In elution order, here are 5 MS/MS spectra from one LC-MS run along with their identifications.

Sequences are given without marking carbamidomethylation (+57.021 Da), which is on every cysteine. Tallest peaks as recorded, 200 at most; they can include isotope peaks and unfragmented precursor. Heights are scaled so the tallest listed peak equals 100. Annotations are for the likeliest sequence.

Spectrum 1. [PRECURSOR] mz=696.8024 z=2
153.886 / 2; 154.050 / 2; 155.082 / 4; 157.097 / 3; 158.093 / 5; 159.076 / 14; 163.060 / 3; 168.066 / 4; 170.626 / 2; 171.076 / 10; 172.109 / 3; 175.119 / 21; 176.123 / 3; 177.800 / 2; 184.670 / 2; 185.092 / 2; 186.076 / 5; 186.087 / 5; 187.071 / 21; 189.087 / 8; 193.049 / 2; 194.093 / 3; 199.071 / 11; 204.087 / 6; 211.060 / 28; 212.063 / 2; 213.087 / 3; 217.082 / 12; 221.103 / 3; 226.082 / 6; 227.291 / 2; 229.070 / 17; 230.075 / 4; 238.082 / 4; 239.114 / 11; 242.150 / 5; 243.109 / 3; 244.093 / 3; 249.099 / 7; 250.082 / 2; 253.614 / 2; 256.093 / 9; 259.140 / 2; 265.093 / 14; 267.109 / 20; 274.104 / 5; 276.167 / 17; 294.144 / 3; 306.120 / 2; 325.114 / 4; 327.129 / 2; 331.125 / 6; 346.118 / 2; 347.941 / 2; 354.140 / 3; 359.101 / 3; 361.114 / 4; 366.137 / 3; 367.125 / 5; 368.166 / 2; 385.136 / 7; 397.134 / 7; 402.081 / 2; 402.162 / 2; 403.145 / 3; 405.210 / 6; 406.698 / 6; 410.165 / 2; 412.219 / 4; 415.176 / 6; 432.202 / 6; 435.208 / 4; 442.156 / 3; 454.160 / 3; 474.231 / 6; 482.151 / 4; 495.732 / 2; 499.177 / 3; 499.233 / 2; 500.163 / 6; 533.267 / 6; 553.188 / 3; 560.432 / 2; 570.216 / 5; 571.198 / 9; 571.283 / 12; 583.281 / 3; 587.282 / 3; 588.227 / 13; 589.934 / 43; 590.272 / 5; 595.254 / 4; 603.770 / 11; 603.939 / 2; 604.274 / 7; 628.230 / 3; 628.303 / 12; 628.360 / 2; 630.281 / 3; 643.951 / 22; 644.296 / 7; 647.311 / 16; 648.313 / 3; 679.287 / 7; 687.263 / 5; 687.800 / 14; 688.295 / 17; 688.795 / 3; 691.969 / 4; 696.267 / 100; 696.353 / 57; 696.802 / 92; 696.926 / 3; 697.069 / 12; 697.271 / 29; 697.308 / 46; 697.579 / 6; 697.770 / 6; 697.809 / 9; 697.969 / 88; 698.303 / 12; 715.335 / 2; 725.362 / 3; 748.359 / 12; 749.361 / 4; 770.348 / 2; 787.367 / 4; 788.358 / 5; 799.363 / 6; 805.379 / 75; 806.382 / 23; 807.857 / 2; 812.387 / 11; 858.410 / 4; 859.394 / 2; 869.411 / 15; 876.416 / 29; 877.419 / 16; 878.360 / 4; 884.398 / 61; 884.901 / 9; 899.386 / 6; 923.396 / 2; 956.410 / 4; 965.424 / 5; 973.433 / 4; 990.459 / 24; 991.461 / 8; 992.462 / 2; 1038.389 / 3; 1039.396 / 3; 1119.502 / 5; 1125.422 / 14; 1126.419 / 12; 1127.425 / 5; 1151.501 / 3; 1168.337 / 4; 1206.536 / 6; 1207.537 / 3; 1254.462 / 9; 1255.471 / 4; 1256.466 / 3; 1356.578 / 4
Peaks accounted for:
175.12	y1
276.17	y2
405.21	y3
533.27	y4
647.31	y5
748.36	y6
805.38	y7
876.42	y8
990.46	y9
495.73	y9++
1119.50	y10
1206.54	y11
603.77	y11++
187.07	b2
274.10	b3
403.15	b4
588.23	b6
158.09	y1-NH3
259.14	y2-NH3
630.28	y5-NH3
787.37	y7-H2O
788.36	y7-NH3
858.41	y8-H2O
859.39	y8-NH3
973.43	y9-NH3
595.25	y11-NH3++
256.09	b3-H2O
385.14	b4-H2O
499.18	b5-H2O
500.16	b5-NH3
570.22	b6-H2O
571.20	b6-NH3
159.08	a2
687.80	precursor-H2O++
688.30	precursor-NH3++
696.80	precursor++
186.09	internal-NA
189.09	internal-ES-CO
199.07	internal-ES-H2O
217.08	internal-ES
226.08	internal-EN-H2O
243.11	internal-NQ
244.09	internal-EN
331.13	internal-SEN
402.16	internal-SENA
176.12	y1 iso1
604.27	y11++ iso1
648.31	y5 iso1
688.80	precursor-NH3++ iso1
749.36	y6 iso1
806.38	y7 iso1
877.42	y8 iso1
991.46	y9 iso1
992.46	y9 iso2
1207.54	y11 iso1
Top candidate: GESENAGTNQETR
Conf.: very strong
Calculated monoisotopic mass: 1391.5913 Da
Explained intensity: 39%
Order taken from the database: G1-E2
Looks chimeric with: HESCGQCTPCR [z=2] - b2 267.11, b3 354.14, y3 432.20, y7 878.36, y8 1038.39, y9 1125.42, y10 1254.46

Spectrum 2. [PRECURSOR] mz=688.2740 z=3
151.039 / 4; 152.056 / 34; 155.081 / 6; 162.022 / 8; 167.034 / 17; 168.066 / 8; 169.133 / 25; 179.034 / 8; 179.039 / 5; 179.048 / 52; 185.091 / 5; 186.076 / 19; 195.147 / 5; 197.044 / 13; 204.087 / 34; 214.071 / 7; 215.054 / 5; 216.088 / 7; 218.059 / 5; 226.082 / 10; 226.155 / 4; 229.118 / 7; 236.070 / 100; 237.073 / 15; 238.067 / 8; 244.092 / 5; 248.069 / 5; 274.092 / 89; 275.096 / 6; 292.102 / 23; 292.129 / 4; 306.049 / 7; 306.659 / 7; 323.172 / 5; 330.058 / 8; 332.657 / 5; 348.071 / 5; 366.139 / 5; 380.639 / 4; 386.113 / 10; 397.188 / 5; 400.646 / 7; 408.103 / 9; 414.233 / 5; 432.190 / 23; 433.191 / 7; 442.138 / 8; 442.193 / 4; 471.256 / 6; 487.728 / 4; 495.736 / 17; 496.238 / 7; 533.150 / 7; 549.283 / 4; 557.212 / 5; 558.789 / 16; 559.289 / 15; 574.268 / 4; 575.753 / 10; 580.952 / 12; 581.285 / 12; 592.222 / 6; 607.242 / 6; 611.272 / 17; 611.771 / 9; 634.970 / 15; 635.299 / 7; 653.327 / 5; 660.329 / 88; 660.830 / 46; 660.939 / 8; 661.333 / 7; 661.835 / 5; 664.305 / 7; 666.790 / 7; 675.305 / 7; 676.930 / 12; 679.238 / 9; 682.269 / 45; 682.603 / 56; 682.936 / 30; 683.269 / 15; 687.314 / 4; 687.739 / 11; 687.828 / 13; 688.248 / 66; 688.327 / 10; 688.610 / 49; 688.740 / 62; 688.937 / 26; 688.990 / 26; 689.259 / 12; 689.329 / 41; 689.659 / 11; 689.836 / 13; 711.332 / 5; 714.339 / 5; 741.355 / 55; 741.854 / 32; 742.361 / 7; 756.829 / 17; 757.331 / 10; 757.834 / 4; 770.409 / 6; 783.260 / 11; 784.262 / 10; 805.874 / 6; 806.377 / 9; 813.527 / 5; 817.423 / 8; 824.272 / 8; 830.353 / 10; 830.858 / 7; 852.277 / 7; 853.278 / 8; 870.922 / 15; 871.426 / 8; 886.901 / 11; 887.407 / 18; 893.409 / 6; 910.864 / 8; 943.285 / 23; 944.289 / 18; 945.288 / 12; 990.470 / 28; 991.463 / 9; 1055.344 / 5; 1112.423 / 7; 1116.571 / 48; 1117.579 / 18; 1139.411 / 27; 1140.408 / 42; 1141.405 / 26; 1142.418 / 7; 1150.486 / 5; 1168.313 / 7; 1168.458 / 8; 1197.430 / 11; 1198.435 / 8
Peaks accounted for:
549.28	y4
664.31	y5
332.66	y5++
893.41	y7
990.47	y8
495.74	y8++
1150.49	y9
575.75	y9++
611.27	y10++
675.31	y11++
756.83	y12++
830.35	y13++
607.24	y14+++
244.09	b2
666.79	y11-NH3++
226.08	b2-H2O
386.11	b3-H2O
533.15	b4-H2O
824.27	b6-H2O
1055.34	b8-H2O
682.27	precursor-H2O+++
496.24	y8++ iso1
611.77	y10++ iso1
682.60	precursor-H2O+++ iso1
682.94	precursor-H2O+++ iso2
683.27	precursor-H2O+++ iso3
757.33	y12++ iso1
757.83	y12++ iso2
830.86	y13++ iso1
Top candidate: ENCM[Oxidation]YQACPTQDCNKK
Conf.: very strong
Calculated monoisotopic mass: 2061.8013 Da
Explained intensity: 17%
Order taken from the database: E1-N2, T10-Q11, C13-K16

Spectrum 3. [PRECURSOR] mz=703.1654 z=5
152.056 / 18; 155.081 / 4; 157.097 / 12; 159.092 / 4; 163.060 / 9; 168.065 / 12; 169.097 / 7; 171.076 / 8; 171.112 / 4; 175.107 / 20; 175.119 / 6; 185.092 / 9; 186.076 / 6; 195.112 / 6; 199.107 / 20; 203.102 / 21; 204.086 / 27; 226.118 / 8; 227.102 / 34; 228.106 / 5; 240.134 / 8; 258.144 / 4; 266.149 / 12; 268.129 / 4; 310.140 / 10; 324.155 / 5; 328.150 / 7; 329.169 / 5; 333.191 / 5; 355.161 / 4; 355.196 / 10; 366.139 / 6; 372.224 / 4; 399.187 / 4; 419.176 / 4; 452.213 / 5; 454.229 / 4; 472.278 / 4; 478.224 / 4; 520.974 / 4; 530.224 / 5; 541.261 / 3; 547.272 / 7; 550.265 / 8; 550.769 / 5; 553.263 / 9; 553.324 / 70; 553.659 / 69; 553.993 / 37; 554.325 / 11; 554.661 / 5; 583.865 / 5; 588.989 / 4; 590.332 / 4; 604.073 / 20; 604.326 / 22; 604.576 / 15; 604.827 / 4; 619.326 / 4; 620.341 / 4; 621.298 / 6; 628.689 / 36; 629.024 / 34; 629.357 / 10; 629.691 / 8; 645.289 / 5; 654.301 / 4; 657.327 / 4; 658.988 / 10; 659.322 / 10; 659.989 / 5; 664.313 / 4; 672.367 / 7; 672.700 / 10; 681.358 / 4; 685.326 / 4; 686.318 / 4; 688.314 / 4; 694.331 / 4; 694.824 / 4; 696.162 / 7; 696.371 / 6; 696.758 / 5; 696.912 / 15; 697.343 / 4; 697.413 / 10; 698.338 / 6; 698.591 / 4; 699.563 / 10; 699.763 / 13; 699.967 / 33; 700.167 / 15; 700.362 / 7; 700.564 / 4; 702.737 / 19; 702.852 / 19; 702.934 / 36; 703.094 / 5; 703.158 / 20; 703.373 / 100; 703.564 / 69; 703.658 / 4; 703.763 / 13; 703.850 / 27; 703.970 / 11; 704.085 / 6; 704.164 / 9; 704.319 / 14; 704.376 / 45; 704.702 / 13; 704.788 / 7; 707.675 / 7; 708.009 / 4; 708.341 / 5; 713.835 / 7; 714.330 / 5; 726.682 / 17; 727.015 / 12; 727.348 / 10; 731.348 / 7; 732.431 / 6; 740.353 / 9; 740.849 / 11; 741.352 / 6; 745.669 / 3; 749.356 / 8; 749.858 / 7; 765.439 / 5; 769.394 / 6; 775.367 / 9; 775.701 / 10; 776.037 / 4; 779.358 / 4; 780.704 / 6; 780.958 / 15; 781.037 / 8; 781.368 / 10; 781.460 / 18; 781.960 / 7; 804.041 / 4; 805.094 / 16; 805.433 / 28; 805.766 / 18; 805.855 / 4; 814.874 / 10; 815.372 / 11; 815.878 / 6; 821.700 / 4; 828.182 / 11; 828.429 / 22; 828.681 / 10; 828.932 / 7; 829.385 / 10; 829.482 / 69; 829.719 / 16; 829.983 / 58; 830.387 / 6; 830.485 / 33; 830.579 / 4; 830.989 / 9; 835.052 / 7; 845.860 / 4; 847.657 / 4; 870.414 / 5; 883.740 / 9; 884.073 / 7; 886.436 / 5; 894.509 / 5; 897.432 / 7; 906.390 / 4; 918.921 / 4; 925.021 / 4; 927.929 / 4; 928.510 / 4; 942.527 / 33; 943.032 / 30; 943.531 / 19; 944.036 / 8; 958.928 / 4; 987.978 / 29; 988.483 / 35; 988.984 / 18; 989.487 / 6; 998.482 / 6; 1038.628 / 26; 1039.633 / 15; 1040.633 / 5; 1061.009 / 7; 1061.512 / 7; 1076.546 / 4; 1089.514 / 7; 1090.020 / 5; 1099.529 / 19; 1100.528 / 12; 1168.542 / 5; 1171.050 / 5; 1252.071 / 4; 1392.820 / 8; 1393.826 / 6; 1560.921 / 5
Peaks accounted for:
472.28	y4
1038.63	y9
583.87	y10++
1392.82	y12
696.91	y12++
732.43	y13++
780.96	y14++
520.97	y14+++
829.48	y15++
553.32	y15+++
942.53	y17++
628.69	y17+++
672.37	y18+++
805.09	y22+++
203.10	b2
419.18	b4
547.27	b5
870.41	b8
998.48	b9
1099.53	b10
550.27	b10++
713.84	b13++
749.36	b14++
814.87	b15++
927.93	b17++
258.14	y2-H2O
185.09	b2-H2O
541.26	b10-H2O++
654.30	b12-H2O++
740.35	b14-H2O++
740.85	b14-NH3++
918.92	b17-H2O++
175.11	a2
699.56	precursor-H2O^5
699.76	precursor-NH3^5
703.16	precursor^5
169.10	internal-PA
171.11	internal-TP-CO
195.11	internal-PP
199.11	internal-TP
227.10	internal-PE
266.15	internal-PPA
310.14	internal-TPE-H2O
324.16	internal-PPE
328.15	internal-TPE
355.16	internal-PEQ
355.20	internal-EKP
399.19	internal-PETA
452.21	internal-PPEQ
530.22	internal-PETAM
553.26	internal-PPEQT
620.34	internal-PPAPEK
228.11	internal-PE iso1
550.77	b10++ iso1
553.66	y15+++ iso1
553.99	y15+++ iso2
554.33	y15+++ iso3
629.02	y17+++ iso1
629.36	y17+++ iso2
629.69	y17+++ iso3
672.70	y18+++ iso1
697.41	y12++ iso1
699.97	precursor-NH3^5 iso1
700.17	precursor-NH3^5 iso2
700.36	precursor-NH3^5 iso3
714.33	b13++ iso1
741.35	b14-NH3++ iso1
749.86	b14++ iso1
781.46	y14++ iso1
781.96	y14++ iso2
805.43	y22+++ iso1
805.77	y22+++ iso2
815.37	b15++ iso1
815.88	b15++ iso2
829.98	y15++ iso1
830.49	y15++ iso2
830.99	y15++ iso3
943.03	y17++ iso1
943.53	y17++ iso2
944.04	y17++ iso3
1039.63	y9 iso1
1040.63	y9 iso2
1100.53	b10 iso1
1393.83	y12 iso1
Top candidate: TTSEKPPEQTPETAMPEPPAPEKPSLLRPVEK
Conf.: strong
Calculated monoisotopic mass: 3510.7916 Da
Explained intensity: 51%
Order taken from the database: S3-E4, P6-E8, P11-T13, P16-E17, P21-E22, P24-R28, P29-K32

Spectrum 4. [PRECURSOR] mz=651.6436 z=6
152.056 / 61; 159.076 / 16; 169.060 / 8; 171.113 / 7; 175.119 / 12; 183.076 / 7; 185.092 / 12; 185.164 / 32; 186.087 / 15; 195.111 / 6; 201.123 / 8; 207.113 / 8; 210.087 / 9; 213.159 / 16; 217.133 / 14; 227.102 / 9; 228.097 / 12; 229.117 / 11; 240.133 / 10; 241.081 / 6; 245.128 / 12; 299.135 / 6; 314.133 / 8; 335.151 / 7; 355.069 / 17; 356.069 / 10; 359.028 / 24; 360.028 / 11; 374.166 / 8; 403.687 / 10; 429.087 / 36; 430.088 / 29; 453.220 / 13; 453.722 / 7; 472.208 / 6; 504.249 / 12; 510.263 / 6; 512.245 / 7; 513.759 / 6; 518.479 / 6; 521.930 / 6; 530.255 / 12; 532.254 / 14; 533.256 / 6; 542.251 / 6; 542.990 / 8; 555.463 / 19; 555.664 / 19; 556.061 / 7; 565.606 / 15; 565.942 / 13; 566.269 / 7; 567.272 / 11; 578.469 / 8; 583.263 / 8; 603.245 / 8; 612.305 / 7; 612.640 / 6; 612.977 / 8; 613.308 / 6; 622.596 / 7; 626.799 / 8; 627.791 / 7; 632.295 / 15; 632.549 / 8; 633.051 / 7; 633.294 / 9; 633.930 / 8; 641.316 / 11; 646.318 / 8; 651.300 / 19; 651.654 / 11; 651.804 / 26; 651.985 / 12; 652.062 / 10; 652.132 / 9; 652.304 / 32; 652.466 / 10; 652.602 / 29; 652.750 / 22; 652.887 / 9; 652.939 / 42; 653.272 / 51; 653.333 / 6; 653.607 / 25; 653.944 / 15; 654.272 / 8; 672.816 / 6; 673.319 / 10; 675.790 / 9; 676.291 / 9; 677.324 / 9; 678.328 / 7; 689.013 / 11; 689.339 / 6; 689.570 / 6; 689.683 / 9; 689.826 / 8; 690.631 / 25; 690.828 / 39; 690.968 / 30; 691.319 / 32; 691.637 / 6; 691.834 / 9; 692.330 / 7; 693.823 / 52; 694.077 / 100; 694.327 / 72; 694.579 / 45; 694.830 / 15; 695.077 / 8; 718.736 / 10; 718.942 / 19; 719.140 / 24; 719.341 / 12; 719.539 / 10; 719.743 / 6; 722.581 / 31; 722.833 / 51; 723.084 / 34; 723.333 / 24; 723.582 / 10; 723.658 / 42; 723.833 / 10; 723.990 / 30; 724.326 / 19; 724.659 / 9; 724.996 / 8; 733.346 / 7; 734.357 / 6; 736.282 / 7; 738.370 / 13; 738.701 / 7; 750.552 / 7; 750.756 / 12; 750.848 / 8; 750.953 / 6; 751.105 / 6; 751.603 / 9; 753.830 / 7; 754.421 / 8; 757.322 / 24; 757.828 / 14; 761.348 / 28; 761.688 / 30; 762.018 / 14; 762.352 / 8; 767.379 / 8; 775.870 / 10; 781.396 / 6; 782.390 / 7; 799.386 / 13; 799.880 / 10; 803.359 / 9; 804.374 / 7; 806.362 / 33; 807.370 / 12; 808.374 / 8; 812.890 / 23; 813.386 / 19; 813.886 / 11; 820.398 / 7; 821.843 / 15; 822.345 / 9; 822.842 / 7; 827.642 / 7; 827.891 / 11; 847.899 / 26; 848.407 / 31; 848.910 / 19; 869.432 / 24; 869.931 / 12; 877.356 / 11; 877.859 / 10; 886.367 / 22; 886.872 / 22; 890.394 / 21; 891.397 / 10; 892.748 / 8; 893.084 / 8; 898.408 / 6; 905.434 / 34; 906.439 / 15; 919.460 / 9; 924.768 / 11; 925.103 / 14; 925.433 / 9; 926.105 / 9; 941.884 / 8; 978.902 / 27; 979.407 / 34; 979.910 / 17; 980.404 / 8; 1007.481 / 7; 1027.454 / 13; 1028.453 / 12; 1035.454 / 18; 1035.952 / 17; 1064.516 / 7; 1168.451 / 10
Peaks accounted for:
532.25	y5
750.85	y13++
799.39	y14++
847.90	y15++
565.61	y15+++
689.01	y18+++
820.40	y21+++
924.77	y24+++
530.26	b5
677.32	b6
806.36	b7
403.69	b7++
905.43	b8
453.22	b8++
567.27	b10++
201.12	y2-NH3
512.25	b5-H2O
453.72	b8++ iso1
533.26	y5 iso1
565.94	y15+++ iso1
678.33	b6 iso1
807.37	b7 iso1
808.37	b7 iso2
848.41	y15++ iso1
848.91	y15++ iso2
906.44	b8 iso1
925.10	y24+++ iso1
925.43	y24+++ iso2
Top candidate: KNADTFEVLDPSECSFLEKPPSQQSCHLKPCGAK
Conf.: strong
Calculated monoisotopic mass: 3903.8230 Da
Explained intensity: 13%
Order taken from the database: K1-T5, L9-D10, P11-E13, C14-F16, L17-K19, S22-K29, P30-K34

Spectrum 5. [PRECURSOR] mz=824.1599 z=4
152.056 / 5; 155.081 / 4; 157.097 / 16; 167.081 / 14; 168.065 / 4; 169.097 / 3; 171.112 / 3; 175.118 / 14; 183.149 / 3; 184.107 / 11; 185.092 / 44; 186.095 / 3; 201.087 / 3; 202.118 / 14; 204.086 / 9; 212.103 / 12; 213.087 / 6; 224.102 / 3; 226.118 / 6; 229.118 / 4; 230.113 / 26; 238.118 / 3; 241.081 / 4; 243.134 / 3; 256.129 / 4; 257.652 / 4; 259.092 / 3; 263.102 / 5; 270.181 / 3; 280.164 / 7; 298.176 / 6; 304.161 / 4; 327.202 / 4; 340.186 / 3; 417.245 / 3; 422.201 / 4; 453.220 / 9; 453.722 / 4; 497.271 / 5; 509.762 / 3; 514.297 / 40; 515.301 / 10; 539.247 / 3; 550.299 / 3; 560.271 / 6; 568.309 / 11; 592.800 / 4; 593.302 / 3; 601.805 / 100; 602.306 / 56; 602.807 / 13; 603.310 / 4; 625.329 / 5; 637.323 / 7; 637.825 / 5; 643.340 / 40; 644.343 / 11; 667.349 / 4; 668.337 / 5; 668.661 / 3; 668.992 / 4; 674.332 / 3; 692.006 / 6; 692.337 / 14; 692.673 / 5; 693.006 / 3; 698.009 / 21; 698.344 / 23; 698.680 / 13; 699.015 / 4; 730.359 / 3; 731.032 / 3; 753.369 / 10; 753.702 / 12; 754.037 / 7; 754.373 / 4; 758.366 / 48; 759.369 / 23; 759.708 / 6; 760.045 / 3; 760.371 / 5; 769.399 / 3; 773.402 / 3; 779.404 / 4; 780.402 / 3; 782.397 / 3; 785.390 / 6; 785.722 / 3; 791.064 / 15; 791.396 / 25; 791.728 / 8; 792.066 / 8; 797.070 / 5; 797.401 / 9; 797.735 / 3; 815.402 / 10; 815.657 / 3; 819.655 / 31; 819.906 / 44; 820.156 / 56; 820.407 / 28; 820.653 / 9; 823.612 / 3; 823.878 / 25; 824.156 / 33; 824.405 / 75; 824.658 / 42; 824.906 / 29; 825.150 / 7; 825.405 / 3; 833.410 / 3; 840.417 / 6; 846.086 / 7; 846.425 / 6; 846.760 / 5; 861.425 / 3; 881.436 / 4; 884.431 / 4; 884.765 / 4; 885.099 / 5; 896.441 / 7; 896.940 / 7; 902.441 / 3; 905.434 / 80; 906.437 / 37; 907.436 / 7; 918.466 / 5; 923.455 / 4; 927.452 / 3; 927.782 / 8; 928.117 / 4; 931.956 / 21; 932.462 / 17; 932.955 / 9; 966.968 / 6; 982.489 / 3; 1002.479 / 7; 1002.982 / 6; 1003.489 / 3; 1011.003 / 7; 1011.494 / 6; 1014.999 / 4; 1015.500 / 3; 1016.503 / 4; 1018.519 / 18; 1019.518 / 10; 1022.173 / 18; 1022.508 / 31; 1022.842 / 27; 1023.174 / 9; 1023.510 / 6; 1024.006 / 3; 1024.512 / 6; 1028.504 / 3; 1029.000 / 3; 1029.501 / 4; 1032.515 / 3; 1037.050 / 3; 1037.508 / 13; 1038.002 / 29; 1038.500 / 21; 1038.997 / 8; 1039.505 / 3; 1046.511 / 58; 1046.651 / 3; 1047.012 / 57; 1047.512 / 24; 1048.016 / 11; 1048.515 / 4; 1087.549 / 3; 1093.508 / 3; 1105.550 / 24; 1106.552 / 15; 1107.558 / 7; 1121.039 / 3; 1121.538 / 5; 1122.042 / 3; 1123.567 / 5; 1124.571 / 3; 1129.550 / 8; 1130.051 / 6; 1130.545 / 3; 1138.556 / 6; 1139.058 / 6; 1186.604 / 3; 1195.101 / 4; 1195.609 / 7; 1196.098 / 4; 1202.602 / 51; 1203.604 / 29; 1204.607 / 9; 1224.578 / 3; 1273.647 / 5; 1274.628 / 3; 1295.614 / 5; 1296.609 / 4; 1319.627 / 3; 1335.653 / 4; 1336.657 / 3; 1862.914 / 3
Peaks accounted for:
175.12	y1
304.16	y2
417.25	y3
514.30	y4
257.65	y4++
643.34	y5
758.37	y6
905.43	y7
453.22	y7++
1018.52	y8
509.76	y8++
1105.55	y9
1202.60	y10
601.81	y10++
1273.65	y11
637.32	y11++
1022.17	y29+++
230.11	b2
1335.65	b14
674.33	b20+++
1046.51	b21++
698.01	b21+++
730.36	b22+++
1138.56	b23++
1195.10	b24++
797.07	b24+++
846.09	b25+++
884.43	b26+++
927.45	b27+++
497.27	y4-NH3
625.33	y5-H2O
1087.55	y9-H2O
592.80	y10-H2O++
212.10	b2-H2O
213.09	b2-NH3
779.40	b8-H2O
1093.51	b11-NH3
773.40	b16-NH3++
902.44	b18-NH3++
966.97	b19-NH3++
1002.48	b20-NH3++
1037.51	b21-H2O++
1038.00	b21-NH3++
1129.55	b23-H2O++
202.12	a2
819.66	precursor-H2O++++
819.91	precursor-NH3++++
824.16	precursor++++
155.08	internal-GP
157.10	internal-PS-CO
167.08	internal-PS-H2O
169.10	internal-PA
185.09	internal-PS
201.09	internal-EA
226.12	internal-GPA
229.12	internal-VE
238.12	internal-GPT-H2O
241.08	internal-EE-H2O
243.13	internal-LE
256.13	internal-GPT
259.09	internal-EE
263.10	internal-FD
280.16	internal-PSI-H2O
298.18	internal-PSI
327.20	internal-PTK
340.19	internal-EPL
539.25	internal-PSEGPA
560.27	internal-PSIFD
568.31	internal-PSGPTK
186.10	internal-PS iso1
453.72	y7++ iso1
515.30	y4 iso1
593.30	y10-H2O++ iso1
602.31	y10++ iso1
602.81	y10++ iso2
603.31	y10++ iso3
637.83	y11++ iso1
644.34	y5 iso1
698.34	b21+++ iso1
698.68	b21+++ iso2
699.02	b21+++ iso3
759.37	y6 iso1
760.37	y6 iso2
780.40	b8-H2O iso1
797.40	b24+++ iso1
797.74	b24+++ iso2
820.16	precursor-NH3++++ iso1
820.41	precursor-NH3++++ iso2
820.65	precursor-NH3++++ iso3
824.41	precursor++++ iso1
824.66	precursor++++ iso2
824.91	precursor++++ iso3
846.43	b25+++ iso1
846.76	b25+++ iso2
884.77	b26+++ iso1
885.10	b26+++ iso2
906.44	y7 iso1
907.44	y7 iso2
927.78	b27+++ iso1
928.12	b27+++ iso2
1002.98	b20-NH3++ iso1
1003.49	b20-NH3++ iso2
1019.52	y8 iso1
1022.51	y29+++ iso1
1022.84	y29+++ iso2
1023.17	y29+++ iso3
1038.50	b21-NH3++ iso1
1039.00	b21-NH3++ iso2
1039.51	b21-NH3++ iso3
1047.01	b21++ iso1
1047.51	b21++ iso2
1048.02	b21++ iso3
1106.55	y9 iso1
1107.56	y9 iso2
1130.05	b23-H2O++ iso1
1130.55	b23-H2O++ iso2
1139.06	b23++ iso1
1195.61	b24++ iso1
1203.60	y10 iso1
1204.61	y10 iso2
1336.66	b14 iso1
Top candidate: QTPSGPTKPSEGPAKVEEEAAPSIFDEPLER
Conf.: strong
Calculated monoisotopic mass: 3292.6099 Da
Explained intensity: 80%
Order taken from the database: Q1-T2, P3-A14, K15-A20

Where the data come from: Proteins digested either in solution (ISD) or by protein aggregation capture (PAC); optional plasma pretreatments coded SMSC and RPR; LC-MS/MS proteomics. The peptides result from digestion with trypsin. How were the ions fragmented? By HCD.